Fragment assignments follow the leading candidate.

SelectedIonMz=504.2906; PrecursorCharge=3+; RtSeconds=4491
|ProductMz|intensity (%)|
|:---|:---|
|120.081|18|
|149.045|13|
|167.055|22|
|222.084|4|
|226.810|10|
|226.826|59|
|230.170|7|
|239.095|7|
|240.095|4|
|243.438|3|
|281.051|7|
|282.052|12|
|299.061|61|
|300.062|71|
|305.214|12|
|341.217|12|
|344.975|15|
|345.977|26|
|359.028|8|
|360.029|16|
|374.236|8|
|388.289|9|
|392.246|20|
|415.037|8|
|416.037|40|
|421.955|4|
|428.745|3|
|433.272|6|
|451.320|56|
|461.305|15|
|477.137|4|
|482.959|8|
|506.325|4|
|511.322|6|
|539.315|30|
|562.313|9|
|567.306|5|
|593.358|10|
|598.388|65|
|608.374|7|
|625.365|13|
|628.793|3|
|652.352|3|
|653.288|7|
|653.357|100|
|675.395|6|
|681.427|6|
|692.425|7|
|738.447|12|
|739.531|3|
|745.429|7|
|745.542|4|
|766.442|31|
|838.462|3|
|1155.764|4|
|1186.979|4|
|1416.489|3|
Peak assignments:
ion	m/z
y1+ +K[TMTpro]	451.320
y2+ +F	598.388
y3+ +M[Oxidation]	745.429
b1+ +[TMTpro]-S	392.246
b2+ +F	539.315
b3+ +N	653.357
b4+ +L	766.442
y3-CH4SO+	681.427
a2+	511.322
a3+	625.365
a4+	738.447
precursor-CH4SO+++	482.959
F immonium	120.081
whole tag	305.214
Suggested sequence: [TMTpro]-SFNLM[Oxidation]FK[TMTpro] (near certain, 99%)
PTMs: a TMTpro tag on the N-terminus, oxidation on M5 and a TMTpro tag on K7; Calculated monoisotopic mass: 1509.8511 Da; Precursor mass error: -0.7 ppm; Intensity explained: 41%; Cleavages seen: 6 of 6; From protein: Glycine--tRNA ligase (glyQS, Q6MNT9); Organism: Bdellovibrio bacteriovorus

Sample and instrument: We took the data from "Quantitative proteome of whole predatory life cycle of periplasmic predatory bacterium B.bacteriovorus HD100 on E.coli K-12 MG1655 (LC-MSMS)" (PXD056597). Species: Bdellovibrio bacteriovorus HD100. Sample details: strain: HD100 and K-12 MG1655; material: cell pellet; genotype: wild type; medium: Ca/HEPES buffer. Protein digestion was performed with trypsin. For these measurements the instrument was Orbitrap Fusion Lumos.